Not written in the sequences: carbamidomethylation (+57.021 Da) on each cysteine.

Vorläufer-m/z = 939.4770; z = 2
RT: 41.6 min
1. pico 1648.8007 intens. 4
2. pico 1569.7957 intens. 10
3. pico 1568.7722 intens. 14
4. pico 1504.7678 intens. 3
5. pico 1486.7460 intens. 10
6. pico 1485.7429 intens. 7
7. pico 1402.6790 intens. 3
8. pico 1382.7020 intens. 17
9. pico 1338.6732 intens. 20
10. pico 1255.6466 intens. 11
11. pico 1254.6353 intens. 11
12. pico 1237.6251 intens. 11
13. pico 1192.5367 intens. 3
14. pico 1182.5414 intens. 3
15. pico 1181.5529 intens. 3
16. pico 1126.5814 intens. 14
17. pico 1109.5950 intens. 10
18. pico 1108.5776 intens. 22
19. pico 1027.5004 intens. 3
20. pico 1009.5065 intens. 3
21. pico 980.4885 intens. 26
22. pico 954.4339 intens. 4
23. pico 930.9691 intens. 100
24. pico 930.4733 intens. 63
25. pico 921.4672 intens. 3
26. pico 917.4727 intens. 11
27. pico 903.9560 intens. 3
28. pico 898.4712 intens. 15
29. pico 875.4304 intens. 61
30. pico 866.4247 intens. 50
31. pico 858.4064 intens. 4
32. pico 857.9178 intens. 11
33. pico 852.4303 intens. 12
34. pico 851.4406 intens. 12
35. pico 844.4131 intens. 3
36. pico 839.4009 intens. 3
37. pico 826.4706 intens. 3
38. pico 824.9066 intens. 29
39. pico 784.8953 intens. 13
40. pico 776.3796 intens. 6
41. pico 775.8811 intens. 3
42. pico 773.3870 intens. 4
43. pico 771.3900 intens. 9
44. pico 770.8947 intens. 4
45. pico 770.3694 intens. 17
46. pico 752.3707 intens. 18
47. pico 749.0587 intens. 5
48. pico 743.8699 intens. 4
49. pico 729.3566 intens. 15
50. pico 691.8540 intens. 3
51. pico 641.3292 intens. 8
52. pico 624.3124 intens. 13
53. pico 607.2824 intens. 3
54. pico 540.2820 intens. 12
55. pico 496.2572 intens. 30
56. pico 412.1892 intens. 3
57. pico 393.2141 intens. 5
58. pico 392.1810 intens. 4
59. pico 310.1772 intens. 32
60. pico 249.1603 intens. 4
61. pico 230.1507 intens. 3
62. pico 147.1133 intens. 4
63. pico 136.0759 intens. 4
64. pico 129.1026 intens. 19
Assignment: KTYFTEKEVQQWYK, very high, 99%
Molecular formula: C89H128N20O25
Theoretical neutral mass: 1876.9359 Da
Mass error: +1.9 ppm
Backbone bonds with an ion: 13 of 13
Protein match: Neuronal calcium sensor 1 (NCS1, P62166)
Position in protein: 19-32
Taxon: Homo sapiens
Precursor neutral mass: 1876.939 Da
Stretches of unproven order: none
Annotation:
930.9691	precursor-NH3++
930.4733	precursor-H2O++
875.4304	y13++
866.4247	b13++
310.1772	y2
496.2572	y3
824.9066	y12++
980.4885	y7
1108.5776	y8
1338.6732	y10
129.1026	y1-H2O
752.3707	y5
770.3694	b6
1382.7020	b11
898.4712	b7
1568.7722	b12
1126.5814	b9
624.3124	y4
784.8953	b12++
851.4406	y6
540.2820	b4
1237.6251	y9
1255.6466	b10 iso1
1254.6353	b10
857.9178	b13-NH3++
1486.7460	y11 iso1
641.3292	b5
1485.7429	y11
776.3796	b12-NH3++
393.2141	b3
136.0759	immonium Y
147.1133	y1
1648.8007	y12
1027.5004	b8
691.8540	b11++
775.8811	b12-H2O++
607.2824	y4-NH3
230.1507	b2
1009.5065	b8-H2O
412.1892	internal-TYF

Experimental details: The sample is from Homo sapiens. enzyme=trypsin. How were the ions fragmented? By HCD.